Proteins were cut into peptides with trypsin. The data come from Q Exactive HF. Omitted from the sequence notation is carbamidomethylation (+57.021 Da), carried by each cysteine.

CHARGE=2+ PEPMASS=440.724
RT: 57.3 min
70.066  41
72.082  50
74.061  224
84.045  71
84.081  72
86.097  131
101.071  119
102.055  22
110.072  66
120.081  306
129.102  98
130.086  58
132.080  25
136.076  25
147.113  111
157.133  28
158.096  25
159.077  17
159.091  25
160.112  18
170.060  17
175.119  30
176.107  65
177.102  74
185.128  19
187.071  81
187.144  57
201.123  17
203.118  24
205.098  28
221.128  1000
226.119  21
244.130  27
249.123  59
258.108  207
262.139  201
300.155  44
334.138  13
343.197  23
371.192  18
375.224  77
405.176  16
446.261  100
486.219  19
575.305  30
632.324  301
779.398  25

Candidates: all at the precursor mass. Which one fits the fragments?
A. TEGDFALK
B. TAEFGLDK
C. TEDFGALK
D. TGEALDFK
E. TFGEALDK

E
The matched b and y ions number 2 for A, 4 for B, 2 for C, 3 for D and 8 for E.

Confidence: confident, 99%
Fragment matches: 221.128 a2, 120.081 Imm-F, 632.324 y6, 74.061 a1, 258.108 int(GEA), 262.139 y2, 86.097 Imm-L/I, 147.113 y1, 446.261 y4, 129.102 y1-H2O, 187.071 int(GE), 375.224 y3, 177.102 int(FG-CO), 84.081 Imm-K-NH3, 84.045 Imm-E-H2O, 249.123 b2, 130.086 y1-NH3, 300.155 int(ALD), 575.305 y5, 157.133 int(AL-CO), 205.098 int(FG), 244.130 y2-H2O, 779.398 y7, 102.055 Imm-E, 185.128 int(AL), 371.192 int(GEAL), 159.077 int(GE-CO), 405.176 int(FGEA), 334.138 int(FGE)